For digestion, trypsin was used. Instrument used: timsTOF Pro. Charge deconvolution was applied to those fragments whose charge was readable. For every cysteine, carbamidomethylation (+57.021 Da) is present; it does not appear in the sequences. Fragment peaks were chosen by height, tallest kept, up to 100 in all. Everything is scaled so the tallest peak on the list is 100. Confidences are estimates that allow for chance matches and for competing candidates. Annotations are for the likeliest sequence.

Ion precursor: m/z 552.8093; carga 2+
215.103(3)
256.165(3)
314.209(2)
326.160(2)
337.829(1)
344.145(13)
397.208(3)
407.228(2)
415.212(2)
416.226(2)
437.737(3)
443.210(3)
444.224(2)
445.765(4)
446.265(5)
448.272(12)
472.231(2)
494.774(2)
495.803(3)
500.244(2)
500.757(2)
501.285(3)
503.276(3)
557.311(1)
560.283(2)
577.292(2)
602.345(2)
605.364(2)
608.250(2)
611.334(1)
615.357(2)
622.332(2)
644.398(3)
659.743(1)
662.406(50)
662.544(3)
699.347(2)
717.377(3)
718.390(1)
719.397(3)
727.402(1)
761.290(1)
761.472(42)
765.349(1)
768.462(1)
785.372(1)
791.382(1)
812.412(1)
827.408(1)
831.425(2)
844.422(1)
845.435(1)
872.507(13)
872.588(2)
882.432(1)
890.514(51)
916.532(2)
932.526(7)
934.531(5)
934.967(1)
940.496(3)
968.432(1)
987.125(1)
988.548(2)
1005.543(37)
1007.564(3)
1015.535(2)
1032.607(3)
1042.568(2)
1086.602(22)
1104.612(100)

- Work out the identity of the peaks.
  m/z 448.272: y4
m/z 662.406: y5
m/z 761.472: y6
m/z 890.514: y7
m/z 445.765: y7++
m/z 1005.543: y8
m/z 503.276: y8++
m/z 215.103: b2
m/z 344.145: b3
m/z 443.210: b4
m/z 845.435: b7
m/z 644.398: y5-H2O
m/z 872.507: y7-H2O
m/z 827.408: b7-H2O
m/z 940.496: b8-H2O
m/z 1104.612: precursor
m/z 314.209: int(VK[hydroxyisobutyryl])

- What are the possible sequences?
  VDEVK[hydroxyisobutyryl]STIK
Confidence: 0.90

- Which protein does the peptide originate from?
  Large ribosomal subunit protein uL1 (Rpl10a, P53026), residues 148 to 156.